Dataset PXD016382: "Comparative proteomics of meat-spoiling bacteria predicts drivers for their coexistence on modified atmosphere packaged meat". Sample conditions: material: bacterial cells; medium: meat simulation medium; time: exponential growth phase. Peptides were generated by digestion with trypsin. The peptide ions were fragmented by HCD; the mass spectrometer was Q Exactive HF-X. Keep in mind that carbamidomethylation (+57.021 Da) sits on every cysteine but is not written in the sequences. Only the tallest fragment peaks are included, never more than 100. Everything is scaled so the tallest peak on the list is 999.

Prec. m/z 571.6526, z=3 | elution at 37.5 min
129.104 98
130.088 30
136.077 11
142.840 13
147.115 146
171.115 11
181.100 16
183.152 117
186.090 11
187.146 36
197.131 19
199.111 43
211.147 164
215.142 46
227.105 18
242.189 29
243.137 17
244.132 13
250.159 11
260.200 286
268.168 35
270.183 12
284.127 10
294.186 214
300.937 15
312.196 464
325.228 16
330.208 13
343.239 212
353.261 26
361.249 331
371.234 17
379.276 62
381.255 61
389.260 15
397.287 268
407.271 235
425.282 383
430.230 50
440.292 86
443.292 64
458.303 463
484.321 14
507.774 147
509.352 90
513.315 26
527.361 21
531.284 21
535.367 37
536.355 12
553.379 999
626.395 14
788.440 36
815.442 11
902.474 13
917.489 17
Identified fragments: 147.115: y1+ +K; 430.230: y4+ +PAD; 531.284: y5+ +T; 815.442: y8+ +GNL; 902.474: y9+ +S; 244.132: b2+ +DK; 513.315: b5+ +VAV; 626.395: b6+ +I; 129.104: y1-H2O+; 130.088: y1-NH3+; 227.105: b2-NH3+; 199.111: b4-NH3++
Top candidate: DKVAVIGQSGNLTPADK (prob. 90%)
Calculated mass: 1711.9105 Da | Error: +14.9 ppm | Share of listed intensity explained: 9% | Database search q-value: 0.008 | Precursor neutral mass: 1711.936 Da